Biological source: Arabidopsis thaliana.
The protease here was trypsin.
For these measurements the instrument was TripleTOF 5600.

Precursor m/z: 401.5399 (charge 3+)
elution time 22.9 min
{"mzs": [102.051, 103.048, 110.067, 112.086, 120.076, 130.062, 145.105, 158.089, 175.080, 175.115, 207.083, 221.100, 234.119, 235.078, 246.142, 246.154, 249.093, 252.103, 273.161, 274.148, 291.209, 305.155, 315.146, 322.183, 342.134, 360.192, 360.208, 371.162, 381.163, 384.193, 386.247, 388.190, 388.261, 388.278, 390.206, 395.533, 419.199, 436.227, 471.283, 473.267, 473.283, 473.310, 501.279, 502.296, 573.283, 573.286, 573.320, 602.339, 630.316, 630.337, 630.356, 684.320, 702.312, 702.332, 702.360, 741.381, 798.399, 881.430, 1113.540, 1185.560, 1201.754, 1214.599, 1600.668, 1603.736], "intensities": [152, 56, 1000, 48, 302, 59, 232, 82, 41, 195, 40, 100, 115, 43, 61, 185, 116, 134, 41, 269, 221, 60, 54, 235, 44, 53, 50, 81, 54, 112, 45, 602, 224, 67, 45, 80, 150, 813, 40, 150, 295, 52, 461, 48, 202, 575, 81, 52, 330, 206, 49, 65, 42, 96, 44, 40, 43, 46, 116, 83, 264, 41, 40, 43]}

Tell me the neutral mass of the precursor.
Neutral mass = 3 × (m/z − 1.00728) = 1201.598 Da.

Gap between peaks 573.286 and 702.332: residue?
The residue matching the gap of 129.046 is glutamate (E), residue mass 129.043.

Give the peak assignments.
imm R-NH3 112.086, y_1-NH3 158.089, y_1 175.115, a_1 246.154, b_1 274.148, y_2-NH3 305.155, y_2 322.183, a_2 360.192, b_2-NH3 371.162, b_5++ 384.193, b_2 388.190, parent-H2O+++ 395.533, y_3-NH3 419.199, y_3 436.227, a_3 473.283, b_3 501.279, y_4 573.286, b_4 630.316, y_5-H2O 684.320, y_5 702.332, y_6-NH3 798.399, b_6 881.430

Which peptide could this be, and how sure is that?
- [+144.1021]-ENLEHNFR [99%]

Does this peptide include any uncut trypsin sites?
Zero.

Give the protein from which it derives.
Neuronal acetylcholine receptor subunit alpha-5 (Q8LFX2), residues 21 to 28; number of other genes with the same peptide: 1.

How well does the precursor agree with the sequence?
m/z calculated: 401.5393. Resulting error: +1.4 ppm.

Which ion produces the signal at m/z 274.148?
Peak at m/z 274.148, assigned b_1: the first residue (E), charge 1+.